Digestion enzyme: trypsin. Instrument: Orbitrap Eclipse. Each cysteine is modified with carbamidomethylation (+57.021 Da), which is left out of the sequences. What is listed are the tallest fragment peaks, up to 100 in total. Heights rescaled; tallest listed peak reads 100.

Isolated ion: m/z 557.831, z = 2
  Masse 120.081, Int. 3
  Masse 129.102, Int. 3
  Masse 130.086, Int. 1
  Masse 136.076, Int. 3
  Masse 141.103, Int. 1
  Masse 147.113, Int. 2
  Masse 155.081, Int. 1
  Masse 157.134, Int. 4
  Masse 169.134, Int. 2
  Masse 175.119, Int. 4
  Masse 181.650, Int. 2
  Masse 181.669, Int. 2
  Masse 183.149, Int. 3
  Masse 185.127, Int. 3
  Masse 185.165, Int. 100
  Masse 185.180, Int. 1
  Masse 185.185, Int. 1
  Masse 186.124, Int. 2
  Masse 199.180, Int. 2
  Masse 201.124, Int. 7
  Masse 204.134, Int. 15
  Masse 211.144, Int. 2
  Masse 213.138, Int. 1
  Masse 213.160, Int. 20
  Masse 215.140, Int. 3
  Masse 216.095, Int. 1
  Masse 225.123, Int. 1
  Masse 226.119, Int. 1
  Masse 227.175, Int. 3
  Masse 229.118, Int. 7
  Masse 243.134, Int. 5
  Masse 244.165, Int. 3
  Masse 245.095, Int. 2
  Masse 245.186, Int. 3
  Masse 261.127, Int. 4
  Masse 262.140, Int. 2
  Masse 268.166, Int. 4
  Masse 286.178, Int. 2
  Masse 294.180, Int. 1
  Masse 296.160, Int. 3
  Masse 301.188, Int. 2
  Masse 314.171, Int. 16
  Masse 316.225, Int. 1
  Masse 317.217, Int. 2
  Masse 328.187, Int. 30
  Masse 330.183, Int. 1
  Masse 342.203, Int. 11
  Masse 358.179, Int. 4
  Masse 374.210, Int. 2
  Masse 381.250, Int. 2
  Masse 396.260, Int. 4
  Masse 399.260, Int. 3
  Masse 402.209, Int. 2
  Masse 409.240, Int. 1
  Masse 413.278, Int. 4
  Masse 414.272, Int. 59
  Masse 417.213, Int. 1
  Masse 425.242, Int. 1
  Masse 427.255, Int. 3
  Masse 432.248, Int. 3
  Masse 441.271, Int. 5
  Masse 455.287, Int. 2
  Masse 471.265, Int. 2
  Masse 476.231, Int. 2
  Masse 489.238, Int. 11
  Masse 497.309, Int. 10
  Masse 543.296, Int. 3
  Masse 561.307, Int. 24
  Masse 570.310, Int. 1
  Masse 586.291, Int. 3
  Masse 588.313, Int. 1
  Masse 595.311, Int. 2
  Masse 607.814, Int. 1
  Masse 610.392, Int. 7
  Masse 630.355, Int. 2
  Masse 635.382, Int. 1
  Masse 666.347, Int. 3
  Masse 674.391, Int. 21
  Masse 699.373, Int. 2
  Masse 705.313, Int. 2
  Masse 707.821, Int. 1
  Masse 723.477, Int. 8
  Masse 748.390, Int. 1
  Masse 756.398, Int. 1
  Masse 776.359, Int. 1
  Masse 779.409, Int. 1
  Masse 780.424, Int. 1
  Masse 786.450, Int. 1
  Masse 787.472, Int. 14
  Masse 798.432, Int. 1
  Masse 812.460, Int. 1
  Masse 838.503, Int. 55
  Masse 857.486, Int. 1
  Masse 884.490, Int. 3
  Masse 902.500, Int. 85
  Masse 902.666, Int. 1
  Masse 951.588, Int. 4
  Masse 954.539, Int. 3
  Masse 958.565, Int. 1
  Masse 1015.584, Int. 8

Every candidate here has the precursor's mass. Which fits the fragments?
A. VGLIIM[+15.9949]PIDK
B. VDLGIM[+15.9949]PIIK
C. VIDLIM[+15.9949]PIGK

C (VIDLIM[+15.9949]PIGK). Matched b and y ions by option: 4 for A, 4 for B and 12 for C.

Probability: 99%
Ions assigned: y1-H2O = 129.102; y1-NH3 = 130.086; y1 = 147.113; internal PI-CO = 183.149; a2 = 185.165; y2-H2O = 186.124; internal LI-CO = 199.180; internal ID-CO = 201.124; y2 = 204.134; internal PI = 211.144; b2 = 213.160; internal LI = 227.175; internal ID = 229.118; internal M[+15.9949]P = 245.095; internal IM[+15.9949] = 261.127; internal PIG = 268.166; y3 = 317.217; b3 = 328.187; internal IDL = 342.203; internal IM[+15.9949]P = 358.179; internal LIM[+15.9949] = 374.210; y4-H2O = 396.260; a4 = 413.278; y4 = 414.272; b4 = 441.271; internal IDLI = 455.287; internal LIM[+15.9949]P = 471.265; internal DLIM[+15.9949] = 489.238; y5-CH4SO = 497.309; y5 = 561.307; y6-CH4SO = 610.392; y6 = 674.391; y7-CH4SO = 723.477; y7 = 787.472; y8-CH4SO = 838.503; y8-H2O = 884.490; y8 = 902.500; y9-CH4SO = 951.588; y9 = 1015.584